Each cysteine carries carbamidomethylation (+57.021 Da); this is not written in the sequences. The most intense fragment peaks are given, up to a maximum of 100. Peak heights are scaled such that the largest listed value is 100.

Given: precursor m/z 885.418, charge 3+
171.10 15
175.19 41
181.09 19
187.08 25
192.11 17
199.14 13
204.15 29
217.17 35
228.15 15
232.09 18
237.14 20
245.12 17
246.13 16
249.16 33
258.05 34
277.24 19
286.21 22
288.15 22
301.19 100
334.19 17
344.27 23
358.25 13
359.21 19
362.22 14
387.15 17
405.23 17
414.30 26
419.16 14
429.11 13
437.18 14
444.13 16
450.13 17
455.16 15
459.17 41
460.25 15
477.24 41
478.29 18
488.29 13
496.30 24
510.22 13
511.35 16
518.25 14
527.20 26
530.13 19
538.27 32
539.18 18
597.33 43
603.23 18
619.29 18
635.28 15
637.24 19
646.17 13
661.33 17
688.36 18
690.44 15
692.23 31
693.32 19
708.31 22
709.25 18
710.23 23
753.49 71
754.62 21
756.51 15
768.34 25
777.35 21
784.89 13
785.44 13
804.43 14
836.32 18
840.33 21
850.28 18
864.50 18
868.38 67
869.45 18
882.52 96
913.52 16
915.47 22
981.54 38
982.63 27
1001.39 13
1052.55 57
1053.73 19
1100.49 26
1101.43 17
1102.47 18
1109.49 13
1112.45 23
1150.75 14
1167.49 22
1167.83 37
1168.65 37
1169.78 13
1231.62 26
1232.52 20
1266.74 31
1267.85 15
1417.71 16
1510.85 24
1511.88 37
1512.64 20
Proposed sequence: LYPTYDCACPFVDAVEGVTHALR
Estimated probability: 0.99
Formula: C118H176N30O36S2 | Bonds covered: 15 of 22 | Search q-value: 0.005 | Protein match: glutamate--tRNA ligase (CHLRE_11g467547v5, A8JF35) | Protein positions: 409-431 | Organism: Chlamydomonas reinhardtii | Neutral mass: 2653.232 Da | Stretches of unproven order: L1-Y2, P3-C7, P10-F11, G17-V18
Marked peaks: 175.19 y1+ | 249.16 a2+ | 277.24 b2+ | 288.15 y2+ | 359.21 y3+ | 496.30 y4+ | 597.33 y5+ | 753.49 y7+ | 754.62 y7+ 13C | 836.32 y15++ | 864.50 y8-H2O+ | 882.52 y8+ | 913.52 b7+ | 981.54 y9+ | 982.63 y9+ 13C | 1052.55 y10+ | 1053.73 y10+ 13C | 1167.83 y11+ | 1266.74 y12+ | 1267.85 y12+ 13C | 1510.85 y14+

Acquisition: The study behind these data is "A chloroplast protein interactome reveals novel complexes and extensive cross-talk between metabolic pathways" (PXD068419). The sample was taken from Chlamydomonas reinhardtii. Affinity purification-mass spectrometry of Venus-3xFLAG-tagged chloroplast proteins in Chlamydomonas reinhardtii was used to map chloroplast protein-protein interactions. Each tagged bait line was purified twice from independently grown cultures, and co-purifying proteins were identified by LC-MS/MS. Experimental condition: material: cells; genotype: expressing Venus-3xFLAG-tagged chloroplast protein; treatment: anti-FLAG affinity purification; medium: TP medium, air bubbling, 150 umol photons m-2 s-1 light; extract: FLAG pull-down eluate, in-gel tryptic digest. The protease here was trypsin. Spectra were acquired on Orbitrap Fusion Lumos. The fragment scans are low resolution (about ±0.5 m/z).